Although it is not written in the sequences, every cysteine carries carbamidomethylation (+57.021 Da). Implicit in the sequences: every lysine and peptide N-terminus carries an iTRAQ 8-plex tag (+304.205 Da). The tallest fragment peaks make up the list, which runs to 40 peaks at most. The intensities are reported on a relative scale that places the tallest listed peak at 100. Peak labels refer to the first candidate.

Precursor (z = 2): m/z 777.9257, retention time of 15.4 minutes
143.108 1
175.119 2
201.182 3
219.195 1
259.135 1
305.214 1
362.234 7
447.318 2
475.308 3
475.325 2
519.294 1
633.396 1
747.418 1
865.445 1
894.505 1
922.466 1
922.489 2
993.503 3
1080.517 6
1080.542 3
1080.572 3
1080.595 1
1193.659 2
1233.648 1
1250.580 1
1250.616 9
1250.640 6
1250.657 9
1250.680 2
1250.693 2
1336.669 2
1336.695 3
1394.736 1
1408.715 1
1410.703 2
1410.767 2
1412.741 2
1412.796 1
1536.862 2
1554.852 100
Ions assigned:
- y1 +R, 175.119
- y5, 519.294
- y9, 865.445
- y10 +G, 922.466
- y11 +A, 993.503
- y12 +S, 1080.542
- b1 +G, 362.234
- b2 +I, 475.325
- b4 +SA, 633.396
- b6 +GG, 747.418
- b7 +F, 894.505
- y2-NH3, 259.135
- a2, 447.318
- precursor, 1554.852
- tag ion, 305.214
Assignment: GISAGGFAASGVTR
Confidence: very likely, 90%
Other possibilities: none
Monoisotopic mass: 1553.8469 Da
Mass error: -6.4 ppm
Matched intensity: 66%
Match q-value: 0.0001
Order taken from the database: S10-T13

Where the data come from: The sample under study is from Arachis hypogaea. The sample: run type: fraction series; material: shell; extract: high-pH reversed-phase peptide fraction; itraq channels: mixed treatment conditions. The proteins underwent trypsin digestion. Run on TripleTOF 5600.